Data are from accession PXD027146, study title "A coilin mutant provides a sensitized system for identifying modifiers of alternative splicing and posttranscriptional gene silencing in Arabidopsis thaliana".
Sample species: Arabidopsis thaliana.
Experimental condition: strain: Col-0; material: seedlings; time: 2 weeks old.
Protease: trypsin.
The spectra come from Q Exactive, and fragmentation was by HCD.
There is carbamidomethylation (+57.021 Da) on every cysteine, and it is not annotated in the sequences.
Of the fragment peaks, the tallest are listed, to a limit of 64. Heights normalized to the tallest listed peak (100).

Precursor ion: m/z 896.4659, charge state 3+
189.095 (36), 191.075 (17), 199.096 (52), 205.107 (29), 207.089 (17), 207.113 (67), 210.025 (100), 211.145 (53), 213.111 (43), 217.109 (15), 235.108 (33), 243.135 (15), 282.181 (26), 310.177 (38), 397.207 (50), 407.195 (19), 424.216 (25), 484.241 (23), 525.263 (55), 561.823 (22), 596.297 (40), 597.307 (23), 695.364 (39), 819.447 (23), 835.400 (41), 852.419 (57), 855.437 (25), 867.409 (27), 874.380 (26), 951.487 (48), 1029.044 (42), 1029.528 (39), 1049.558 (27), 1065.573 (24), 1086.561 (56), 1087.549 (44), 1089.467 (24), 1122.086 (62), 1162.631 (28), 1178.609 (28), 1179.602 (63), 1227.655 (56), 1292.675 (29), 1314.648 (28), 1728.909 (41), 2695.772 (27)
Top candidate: AYPLADSQLSITILDLVQQATNYK and a sodium ion in place of a proton (+21.982 Da), position not fixed by the fragments, 0.90
Observed mass: 2686.376 Da
Annotation:
207.113  a2
211.145  internal-PL
235.108  b2
282.181  internal-PLA
310.177  y2
397.207  internal-PLAD
407.195  y3-17
424.216  y3
484.241  internal-PLADS
525.263  y4
596.297  y5
835.400  y7-17
852.419  y7
951.487  y8
1029.044  y18^2+
1086.561  y19^2+
1122.086  y20^2+
1178.609  y21^2+
1314.648  y11
1728.909  y15